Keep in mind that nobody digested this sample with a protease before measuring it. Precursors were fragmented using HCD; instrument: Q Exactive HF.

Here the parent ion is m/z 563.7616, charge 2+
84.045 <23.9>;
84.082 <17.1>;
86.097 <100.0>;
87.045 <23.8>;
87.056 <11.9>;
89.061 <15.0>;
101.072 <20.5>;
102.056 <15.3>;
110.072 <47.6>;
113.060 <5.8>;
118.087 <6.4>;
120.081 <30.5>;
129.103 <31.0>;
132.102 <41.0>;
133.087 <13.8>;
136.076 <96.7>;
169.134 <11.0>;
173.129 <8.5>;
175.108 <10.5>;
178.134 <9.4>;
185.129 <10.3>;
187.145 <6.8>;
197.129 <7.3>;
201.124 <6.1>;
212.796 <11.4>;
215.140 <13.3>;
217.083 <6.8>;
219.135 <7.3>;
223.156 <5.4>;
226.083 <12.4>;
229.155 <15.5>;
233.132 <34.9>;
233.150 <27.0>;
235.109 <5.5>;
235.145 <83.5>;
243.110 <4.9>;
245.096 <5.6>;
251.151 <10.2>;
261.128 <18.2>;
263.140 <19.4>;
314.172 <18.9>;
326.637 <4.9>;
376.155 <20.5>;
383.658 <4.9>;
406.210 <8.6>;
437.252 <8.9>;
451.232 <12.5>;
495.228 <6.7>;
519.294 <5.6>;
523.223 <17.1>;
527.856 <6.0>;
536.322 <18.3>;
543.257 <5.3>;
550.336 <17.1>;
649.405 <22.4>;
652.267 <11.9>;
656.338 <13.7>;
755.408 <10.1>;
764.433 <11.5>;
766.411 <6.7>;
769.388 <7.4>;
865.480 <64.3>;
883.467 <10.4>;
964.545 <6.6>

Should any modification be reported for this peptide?
Yes. To report: oxidation on M1.

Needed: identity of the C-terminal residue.
Leucine or isoleucine (L/I)

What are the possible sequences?
- M[Oxidation]LDFENQTL - confident

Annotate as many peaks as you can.
132.102  y1
233.150  y2
261.128  b2
376.155  b3
523.223  b4
652.267  b5
215.140  y2-H2O
197.129  b2-CH4SO
233.132  a2
495.228  a4
84.045  Imm-E-H2O
86.097  Imm-L/I
87.056  Imm-N
101.072  Imm-Q
102.056  Imm-E
120.081  Imm-F
Further peaks fit a co-eluting peptide: YVTDVLYRV [z=2] - y1 118.087, b2 263.140, y3 437.252, y4 550.336, y5 649.405, y6 764.433, y7 865.480, y8 964.545